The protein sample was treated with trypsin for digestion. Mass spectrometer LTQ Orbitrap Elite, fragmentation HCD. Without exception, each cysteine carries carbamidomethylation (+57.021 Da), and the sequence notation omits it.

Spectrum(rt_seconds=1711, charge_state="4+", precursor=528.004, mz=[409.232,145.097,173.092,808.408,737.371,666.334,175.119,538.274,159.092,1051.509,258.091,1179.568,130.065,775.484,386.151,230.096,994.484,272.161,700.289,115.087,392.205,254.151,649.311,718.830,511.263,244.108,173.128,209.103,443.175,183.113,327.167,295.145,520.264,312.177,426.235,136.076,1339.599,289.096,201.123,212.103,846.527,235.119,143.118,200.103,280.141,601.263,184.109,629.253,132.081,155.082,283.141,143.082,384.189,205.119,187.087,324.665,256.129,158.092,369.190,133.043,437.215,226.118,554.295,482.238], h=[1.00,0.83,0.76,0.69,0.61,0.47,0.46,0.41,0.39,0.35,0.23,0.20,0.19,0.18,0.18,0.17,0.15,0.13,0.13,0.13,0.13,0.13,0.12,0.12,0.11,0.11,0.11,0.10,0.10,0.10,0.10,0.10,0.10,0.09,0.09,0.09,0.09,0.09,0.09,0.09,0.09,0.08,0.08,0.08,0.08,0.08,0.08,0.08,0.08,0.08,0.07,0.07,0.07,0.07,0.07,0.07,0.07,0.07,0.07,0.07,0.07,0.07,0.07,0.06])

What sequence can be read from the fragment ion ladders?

Precursor (4+) at m/z 528.004: neutral mass 2107.987 Da.

y-ion series, C-terminus onward, starting at 19.018 (water plus a proton):
y1 175.119: +156.101 = R
y2 312.177: +137.058 = H
y3 409.232: +97.055 = P
y4 538.274: +129.042 = E
y5 666.334: +128.060 = Q
y6 737.371: +71.037 = A
y7 808.408: +71.037 = A
y8 994.484: +186.076 = W
y9 1051.509: +57.025 = G
y10 1179.568: +128.059 = Q
y11 1339.599: +160.031 = C(+57.02)
The last y ion falls 769.40 short of MH+, which corresponds to a gap that this step does not resolve

b ions, from the N-terminus, starting at a proton (1.007):
b2 173.092: +172.085 = a gap, perhaps A + T
b3 272.161: +99.069 = V

From b 272.161, y 1339.599 and the neutral mass: 498.24 = a gap that this step does not resolve

The steps fix [172.085]V[498.24]CQGWAAQEPHR, where a mass stands for residues that they leave open.

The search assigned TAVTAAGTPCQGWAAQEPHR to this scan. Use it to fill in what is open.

- TA: calculated 172.085, observed 172.085
- TAAGTP: calculated 498.244, observed 498.24
Total: 2107.986 Da calculated, 2107.987 Da from the precursor.

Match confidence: 0.99
Fragment annotation: y3 409.23 | a2 145.10 | b2 173.09 | y7 808.41 | y6 737.37 | y5 666.33 | y1 175.12 | y4 538.27 | imm. W 159.09 | y9 1051.51 | internal-PC 258.09 | y10 1179.57 | internal-PCQ 386.15 | internal-PC-CO 230.10 | y8 994.48 | b3 272.16 | internal-PCQGWA 700.29 | internal-AA-CO 115.09 | y3-NH3 392.21 | b3-H2O 254.15 | y5-NH3 649.31 | y12(2+) 718.83 | internal-GW 244.11 | internal-VT-CO 173.13 | internal-PCQG 443.18 | internal-VT-H2O 183.11 | internal-AGTP 327.17 | y4-H2O 520.26 | y2 312.18 | b5-H2O 426.24 | y11 1339.60 | internal-CQ 289.10 | internal-VT 201.12 | internal-PH 235.12 | internal-AQ 200.10 | internal-PCQGW 629.25 | b2-H2O 155.08 | internal-AA 143.08 | y3(2+) 205.12 | y5-H2O(2+) 324.67 | internal-GTP 256.13 | y1-NH3 158.09 | y6(2+) 369.19 | imm. C(cam) 133.04 | b7-H2O 554.30